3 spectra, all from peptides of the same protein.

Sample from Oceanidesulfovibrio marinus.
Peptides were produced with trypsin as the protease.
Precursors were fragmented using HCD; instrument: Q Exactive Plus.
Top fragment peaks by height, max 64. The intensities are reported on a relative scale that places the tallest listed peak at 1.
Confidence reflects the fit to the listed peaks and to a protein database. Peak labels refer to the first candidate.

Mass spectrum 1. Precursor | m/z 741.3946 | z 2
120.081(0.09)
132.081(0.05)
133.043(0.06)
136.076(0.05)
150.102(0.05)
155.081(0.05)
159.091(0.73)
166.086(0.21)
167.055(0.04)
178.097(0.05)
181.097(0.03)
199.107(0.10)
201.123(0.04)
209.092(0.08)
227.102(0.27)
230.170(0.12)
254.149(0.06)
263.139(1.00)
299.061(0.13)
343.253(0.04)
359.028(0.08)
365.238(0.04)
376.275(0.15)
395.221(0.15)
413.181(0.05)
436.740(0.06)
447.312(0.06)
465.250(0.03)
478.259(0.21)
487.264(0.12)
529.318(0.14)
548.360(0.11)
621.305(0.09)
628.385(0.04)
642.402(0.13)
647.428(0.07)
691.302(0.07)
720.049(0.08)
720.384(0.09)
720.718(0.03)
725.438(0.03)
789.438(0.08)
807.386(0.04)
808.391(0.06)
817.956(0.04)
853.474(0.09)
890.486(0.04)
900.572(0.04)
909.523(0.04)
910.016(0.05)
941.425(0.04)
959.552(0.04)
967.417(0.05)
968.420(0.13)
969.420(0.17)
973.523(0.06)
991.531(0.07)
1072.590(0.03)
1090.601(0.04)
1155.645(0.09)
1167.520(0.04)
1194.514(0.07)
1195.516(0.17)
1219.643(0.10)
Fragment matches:
y1 +F: 166.086
y2 +P: 263.139
b1 +(+229.16)-I: 343.253
b3 +AD: 529.318
b4 +L: 642.402
b5 +M(+15.99): 789.438
b6 +T: 890.486
b7 +T: 991.531
b8 +V: 1090.601
b9 +E: 1219.643
b5-CH4SO: 725.438
b7-H2O: 973.523
b8-H2O: 1072.590
b9-CH4SO: 1155.645
imm(F): 120.081
tag ion: 230.170
Shortlist:
- (+229.16)-IADLM(+15.99)TTVEPF - 99%

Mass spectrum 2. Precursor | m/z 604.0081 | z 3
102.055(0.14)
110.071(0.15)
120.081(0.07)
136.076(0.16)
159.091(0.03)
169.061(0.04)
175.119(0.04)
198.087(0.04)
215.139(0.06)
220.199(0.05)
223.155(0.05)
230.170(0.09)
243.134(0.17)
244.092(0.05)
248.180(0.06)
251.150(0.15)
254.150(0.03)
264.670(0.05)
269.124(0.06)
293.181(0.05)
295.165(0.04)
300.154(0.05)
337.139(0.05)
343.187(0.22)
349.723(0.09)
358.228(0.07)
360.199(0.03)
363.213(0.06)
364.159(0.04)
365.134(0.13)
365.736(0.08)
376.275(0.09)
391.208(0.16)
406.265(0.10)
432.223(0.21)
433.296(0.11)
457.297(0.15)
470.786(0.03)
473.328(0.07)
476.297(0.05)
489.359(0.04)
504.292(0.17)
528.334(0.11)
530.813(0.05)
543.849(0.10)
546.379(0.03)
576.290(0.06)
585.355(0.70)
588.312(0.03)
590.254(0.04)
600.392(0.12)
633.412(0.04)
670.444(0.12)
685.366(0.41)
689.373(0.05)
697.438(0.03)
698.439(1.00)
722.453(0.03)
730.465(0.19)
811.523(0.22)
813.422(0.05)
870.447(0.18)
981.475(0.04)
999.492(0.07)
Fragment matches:
y2 +LY: 295.165
y3 +H: 432.223
y5 +GV: 588.312
y6 +P: 685.366
y6^2: 343.187
y8 +GA: 813.422
y9 +G: 870.447
y10 +E: 999.492
b1 +(+229.16)-Q: 358.228
b2 +V: 457.297
b3 +A: 528.334
b4 +G: 585.355
b5 +L: 698.439
b6 +L: 811.523
y10-H2O: 981.475
a5: 670.444
int. LE-CO: 215.139
int. HL-CO: 223.155
int. LE: 243.134
int. EGG: 244.092
int. HL: 251.150
int. PGV: 254.150
int. LEG: 300.154
int. PGVH: 391.208
int. PGVHL: 504.292
imm(E): 102.055
imm(H): 110.071
imm(Y): 136.076
tag ion: 230.170
Shortlist:
- (+229.16)-QVAGLLEGGAPGVHLY - 99%

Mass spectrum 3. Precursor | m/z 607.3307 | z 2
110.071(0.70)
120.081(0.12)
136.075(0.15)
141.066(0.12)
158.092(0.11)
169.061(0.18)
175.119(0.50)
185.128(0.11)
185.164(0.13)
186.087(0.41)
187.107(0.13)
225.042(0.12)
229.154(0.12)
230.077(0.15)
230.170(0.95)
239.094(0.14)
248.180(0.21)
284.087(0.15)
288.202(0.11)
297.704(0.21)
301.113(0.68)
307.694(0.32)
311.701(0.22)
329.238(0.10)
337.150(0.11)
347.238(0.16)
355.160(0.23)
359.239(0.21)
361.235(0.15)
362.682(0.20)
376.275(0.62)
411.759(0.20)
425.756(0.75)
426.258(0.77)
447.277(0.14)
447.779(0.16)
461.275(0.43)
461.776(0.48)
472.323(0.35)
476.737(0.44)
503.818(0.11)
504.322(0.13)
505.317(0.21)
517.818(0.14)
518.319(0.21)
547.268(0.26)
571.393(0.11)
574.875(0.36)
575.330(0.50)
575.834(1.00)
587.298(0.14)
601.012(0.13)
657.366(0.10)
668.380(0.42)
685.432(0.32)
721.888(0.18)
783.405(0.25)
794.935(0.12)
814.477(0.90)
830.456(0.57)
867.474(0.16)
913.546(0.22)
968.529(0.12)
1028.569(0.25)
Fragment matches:
y1 +R: 175.119
y2 +L: 288.202
y3 +A: 359.239
y4 +L: 472.323
y5 +V: 571.393
y6 +N: 685.432
y7 +E: 814.477
y8 +V: 913.546
y9 +D: 1028.569
b2 +AN: 186.087
b3 +D: 301.113
b2-NH3: 169.061
b3-NH3: 284.087
a2: 158.092
Shortlist:
- ANDVENVLALR - 99%

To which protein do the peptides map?
Methylenetetrahydrofolate reductase (metF, A0A6P1ZMM6).

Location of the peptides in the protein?
IADLMTTVEPF (3-13), ANDVENVLALR (97-107), QVAGLLEGGAPGVHLY (266-281).

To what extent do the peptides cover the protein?
Sequence coverage: 38/309 residues, 12%.